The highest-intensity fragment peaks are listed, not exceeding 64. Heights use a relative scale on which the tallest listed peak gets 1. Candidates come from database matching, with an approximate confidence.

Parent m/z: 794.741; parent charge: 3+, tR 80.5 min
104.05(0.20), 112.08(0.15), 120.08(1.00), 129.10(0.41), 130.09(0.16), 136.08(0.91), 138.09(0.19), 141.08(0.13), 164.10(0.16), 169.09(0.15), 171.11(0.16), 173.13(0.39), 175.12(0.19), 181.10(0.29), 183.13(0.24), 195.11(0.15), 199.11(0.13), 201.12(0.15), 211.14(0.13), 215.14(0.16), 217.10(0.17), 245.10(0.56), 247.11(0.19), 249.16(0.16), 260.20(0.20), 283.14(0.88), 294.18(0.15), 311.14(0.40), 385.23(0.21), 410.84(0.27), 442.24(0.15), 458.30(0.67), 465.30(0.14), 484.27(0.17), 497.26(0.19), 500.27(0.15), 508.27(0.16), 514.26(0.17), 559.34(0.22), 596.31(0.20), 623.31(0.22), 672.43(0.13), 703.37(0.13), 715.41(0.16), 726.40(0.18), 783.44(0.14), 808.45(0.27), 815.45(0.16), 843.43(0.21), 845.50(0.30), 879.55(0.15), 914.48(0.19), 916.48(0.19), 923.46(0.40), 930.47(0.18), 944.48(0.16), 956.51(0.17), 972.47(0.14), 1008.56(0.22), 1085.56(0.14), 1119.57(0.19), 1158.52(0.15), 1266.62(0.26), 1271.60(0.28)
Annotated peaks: y2 +LK 260.20; y4 +PT 458.30; y5 +T 559.34; y6 +L 672.43; y11²⁺ 623.31; b2 +FY 311.14; b7 923.46; b10 +LTE 1266.62; y1-H2O 129.10; b9-H2O 1119.57; a2 283.14; immonium F 120.08; immonium Y 136.08
Interpretation: FYILDRDLTEEADELTPTLK (prob. 90%)
Monoisotopic mass: 2381.2002 Da
Cleavages seen: 8 of 19
Order taken from the database: F1-Y2, I3-D7, L8-T9, E11-E14, P17-T18, L19-K20

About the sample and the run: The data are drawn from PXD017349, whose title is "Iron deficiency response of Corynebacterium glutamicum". Biological source: Corynebacterium glutamicum ATCC 13032. Cells disrupted by bead beating; soluble proteins digested in solution with trypsin; ultrafiltered through a 10 kDa filter; nanoLC-MS/MS shotgun (DDA) and SWATH-MS on a TripleTOF 6600. Sample conditions: strain: ATCC 13032; genotype: wild type; material: cells; medium: glucose minimal medium; time: late exponential phase; treatment: regular iron; dose: 36 µM iron. Protease: trypsin. Instrument used: TripleTOF 6600.